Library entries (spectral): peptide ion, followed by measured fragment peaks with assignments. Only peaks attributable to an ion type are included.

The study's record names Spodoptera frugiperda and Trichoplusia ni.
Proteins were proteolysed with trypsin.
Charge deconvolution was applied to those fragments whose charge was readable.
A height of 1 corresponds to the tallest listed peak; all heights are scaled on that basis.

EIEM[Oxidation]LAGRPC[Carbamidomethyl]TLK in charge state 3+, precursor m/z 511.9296
[129.0660, 0.090] <internal AG>
[129.1022, 0.128] <y1-H2O>
[130.0862, 0.103] <y1-NH3>
[147.1132, 0.215] <y1>
[215.1393, 0.427] <a2>
[225.1235, 0.131] <b2-H2O>
[243.1331, 0.044] <b2>
[259.0746, 0.113] <internal EM[Oxidation]-H2O>
[277.0863, 0.127] <internal EM[Oxidation]>
[354.1663, 0.132] <b3-H2O>
[501.2031, 0.129] <b4-H2O>
[618.3262, 0.165] <y5>
[646.3296, 0.628] <y11 2+>
[831.4528, 0.458] <y7>
[902.4892, 1.000] <y8>
[1015.5750, 0.832] <y9>
[1162.6100, 0.616] <y10>
[1227.6497, 0.595] <y11-CH4SO>
[1273.6437, 0.389] <y11-H2O>
Confidence: 0.99

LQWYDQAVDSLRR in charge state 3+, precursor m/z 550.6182
[136.0760, 0.074] <imm Y>
[159.0911, 0.037] <imm W>
[175.1195, 0.063] <y1>
[225.1234, 0.045] <b2-NH3>
[242.1499, 0.104] <b2>
[266.1716, 0.019] <y4 2+>
[463.7625, 0.019] <y8-H2O 2+>
[531.3381, 0.065] <y4>
[629.3364, 0.021] <y5-NH3>
[768.8845, 0.041] <y12 2+>
[927.5019, 0.058] <y8-NH3>
[944.5277, 0.196] <y8>
[1042.5338, 0.017] <y9-NH3>
[1059.5536, 0.119] <y9>
[1222.6172, 0.276] <y10>
[1408.6978, 1.000] <y11>
[1518.7427, 0.110] <y12-H2O>
[1519.7275, 0.203] <y12-NH3>
Confidence: 0.99

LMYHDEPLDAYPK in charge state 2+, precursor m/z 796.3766
[136.0757, 0.160] <imm Y>
[226.1565, 0.092] <y2-H2O>
[244.1655, 1.000] <y2>
[592.7853, 0.388] <y10 2+>
[660.2917, 0.114] <b5>
[674.3216, 0.152] <y11 2+>
[789.3150, 0.184] <b6>
[1047.4895, 0.163] <y9>
[1114.4734, 0.120] <b9>
[1185.5330, 0.161] <b10>
[1348.5918, 0.105] <b11>
Confidence: 0.99

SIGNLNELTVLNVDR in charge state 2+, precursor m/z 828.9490
[172.0712, 0.065] <internal GN>
[173.1286, 0.392] <a2>
[175.1194, 0.154] <y1>
[200.1398, 0.033] <internal NL-CO>
[201.1234, 0.148] <b2>
[228.1348, 0.051] <internal NL>
[240.1346, 0.031] <b3-H2O>
[258.1446, 0.037] <b3>
[285.1558, 0.078] <internal IGN>
[290.1466, 0.058] <y2>
[354.1770, 0.033] <b4-H2O>
[355.1637, 0.047] <b4-NH3>
[372.1878, 0.109] <b4>
[389.2163, 0.038] <y3>
[457.2788, 0.043] <a5>
[468.2442, 0.043] <b5-NH3>
[485.2732, 0.065] <b5>
[503.2578, 0.179] <y4>
[582.2930, 0.036] <b6-NH3>
[616.3416, 0.291] <y5>
[711.3341, 0.051] <b7-NH3>
[715.4121, 0.260] <y6>
[728.3587, 0.031] <b7>
[816.4580, 0.674] <y7>
[929.5409, 0.571] <y8>
[1040.5649, 0.086] <y9-H2O>
[1058.5863, 0.477] <y9>
[1154.6177, 0.045] <y10-H2O>
[1155.5957, 0.135] <y10-NH3>
[1172.6285, 1.000] <y10>
[1285.7100, 0.293] <y11>
[1399.7493, 0.036] <y12>
[1456.7751, 0.384] <y13>
Confidence: 0.99